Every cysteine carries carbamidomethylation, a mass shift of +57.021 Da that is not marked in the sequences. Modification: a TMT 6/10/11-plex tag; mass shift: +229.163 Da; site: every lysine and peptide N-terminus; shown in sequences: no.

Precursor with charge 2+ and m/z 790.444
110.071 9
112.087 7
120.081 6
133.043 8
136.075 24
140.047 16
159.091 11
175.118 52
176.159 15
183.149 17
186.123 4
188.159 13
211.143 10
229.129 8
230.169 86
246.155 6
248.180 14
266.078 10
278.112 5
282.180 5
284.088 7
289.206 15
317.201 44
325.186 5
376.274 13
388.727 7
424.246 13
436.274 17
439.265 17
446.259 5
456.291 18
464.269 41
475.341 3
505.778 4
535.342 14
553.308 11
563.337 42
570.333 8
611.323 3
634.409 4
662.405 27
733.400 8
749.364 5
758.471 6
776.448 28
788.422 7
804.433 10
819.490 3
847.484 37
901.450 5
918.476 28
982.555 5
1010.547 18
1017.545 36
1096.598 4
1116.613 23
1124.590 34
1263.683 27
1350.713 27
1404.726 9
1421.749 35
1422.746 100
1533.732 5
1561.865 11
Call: SFVVNAYNPIAR
Posterior probability: 99%
Formula: C70[13C]4H115N18[15N]O19 | Matched intensity: 68% | Bonds covered: 10 of 11 | Organism: Nematostella vectensis
Identified fragments:
- 112.09: immonium R-NH3
- 120.08: immonium F
- 136.08: immonium Y
- 175.12: y1
- 183.15: int. PI-CO
- 211.14: int. PI
- 229.13: y2-NH3
- 230.17: intact tag
- 246.16: y2
- 278.11: int. YN
- 282.18: int. PIA
- 289.21: a1
- 317.20: b1
- 325.19: int. NPI
- 436.27: a2
- 439.27: y4-NH3
- 446.26: b2-H2O
- 456.29: y4
- 464.27: b2
- 535.34: a3
- 553.31: y5-NH3
- 563.34: b3
- 570.33: y5
- 634.41: a4
- 662.41: b4
- 733.40: y6
- 776.45: b5
- 804.43: y7
- 819.49: a6
- 847.48: b6
- 901.45: y8-NH3
- 918.48: y8
- 982.56: a7
- 1010.55: b7
- 1017.55: y9
- 1096.60: a8
- 1116.61: y10
- 1124.59: b8
- 1263.68: y11

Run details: The sample comes from Nematostella vectensis. The sample: material: decellularized mesoglea (extracellular matrix). Protein digestion was performed with trypsin. Which instrument? Q Exactive.